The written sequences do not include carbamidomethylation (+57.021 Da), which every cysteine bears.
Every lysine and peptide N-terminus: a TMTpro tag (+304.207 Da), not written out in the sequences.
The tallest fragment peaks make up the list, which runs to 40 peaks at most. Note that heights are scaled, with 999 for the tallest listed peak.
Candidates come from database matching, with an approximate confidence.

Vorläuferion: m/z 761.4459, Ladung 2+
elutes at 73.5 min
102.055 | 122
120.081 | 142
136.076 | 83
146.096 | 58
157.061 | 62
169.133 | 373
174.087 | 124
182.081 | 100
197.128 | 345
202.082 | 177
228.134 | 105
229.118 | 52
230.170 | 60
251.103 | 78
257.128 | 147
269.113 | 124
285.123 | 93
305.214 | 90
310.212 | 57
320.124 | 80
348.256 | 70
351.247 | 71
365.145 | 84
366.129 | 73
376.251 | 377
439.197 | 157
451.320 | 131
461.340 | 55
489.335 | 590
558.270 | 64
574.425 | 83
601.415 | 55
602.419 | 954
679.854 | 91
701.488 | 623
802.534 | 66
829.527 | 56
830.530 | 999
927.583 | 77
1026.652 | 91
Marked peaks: immonium E at 102.055 | immonium Y at 136.076 | int(PV-CO) at 169.133 | int(NS-CO) at 174.087 | y1 at 182.081 | int(PV) at 197.128 | int(NS) at 202.082 | int(IN) at 228.134 | int(VE) at 229.118 | y2-H2O at 251.103 | y2 at 269.113 | cleaved tag at 305.214 | int(PVI) at 310.212 | a1 at 348.256 | y3-H2O at 365.145 | y3-NH3 at 366.129 | b1 at 376.251 | a2 at 461.340 | b2 at 489.335 | a3 at 574.425 | b3 at 602.419 | b4 at 701.488 | a5 at 802.534 | b5 at 830.530 | b6 at 927.583 | b7 at 1026.652
First choice: ALLVEPVINSY
P(correct): 0.99
Modified residues: only the fixed ones
Molecular formula: C65[13C]7H117N13[15N]2O20
Error: -0.2 ppm
Intensity explained: 83%
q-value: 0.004
Source protein: Protein-glutamine gamma-glutamyltransferase 2 (TGM2, P21980)
Position in protein: 565-575
Organism: Homo sapiens
Specificity: one end was not made by the enzyme

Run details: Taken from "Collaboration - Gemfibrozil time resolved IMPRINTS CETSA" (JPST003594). Sample from Homo sapiens. Proteolysis was carried out with trypsin. Peptides were fragmented with HCD and the spectra were recorded on Q Exactive.